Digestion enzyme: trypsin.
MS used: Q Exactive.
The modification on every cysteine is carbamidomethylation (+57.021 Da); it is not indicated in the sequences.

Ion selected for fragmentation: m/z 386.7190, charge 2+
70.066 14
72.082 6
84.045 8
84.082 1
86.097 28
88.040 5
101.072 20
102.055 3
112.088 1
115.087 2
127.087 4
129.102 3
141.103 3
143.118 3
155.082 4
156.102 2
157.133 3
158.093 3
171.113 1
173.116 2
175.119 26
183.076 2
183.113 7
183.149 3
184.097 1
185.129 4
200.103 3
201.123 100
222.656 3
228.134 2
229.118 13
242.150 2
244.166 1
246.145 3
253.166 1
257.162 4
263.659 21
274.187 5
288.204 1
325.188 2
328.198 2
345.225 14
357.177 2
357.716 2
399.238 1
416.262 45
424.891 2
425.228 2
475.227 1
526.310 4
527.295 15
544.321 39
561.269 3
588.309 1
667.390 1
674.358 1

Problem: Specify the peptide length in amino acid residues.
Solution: 7 residues long.

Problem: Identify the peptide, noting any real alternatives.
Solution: DLQAAVR
Certainty: confident
Other possibilities: n/a

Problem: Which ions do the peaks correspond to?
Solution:
201.123 → a2+
416.262 → y4+
544.321 → y5+
86.097 → immonium L/I
175.119 → y1+
101.072 → immonium Q
527.295 → y5-NH3+
345.225 → y3+
229.118 → b2+
84.045 → immonium Q-NH3
72.082 → immonium V
88.040 → a1+
274.187 → y2+
257.162 → y2-NH3+
143.118 → internal-AV-CO
158.093 → y1-NH3+
200.103 → internal-QA
357.177 → b3+
242.150 → internal-LQ
328.198 → y3-NH3+
171.113 → internal-AV
112.088 → immonium R-NH3
399.238 → y4-NH3+

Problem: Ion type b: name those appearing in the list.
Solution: b2 and b3.

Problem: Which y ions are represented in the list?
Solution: y1, y2, y3, y4 and y5.

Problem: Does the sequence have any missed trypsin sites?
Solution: The peptide contains none.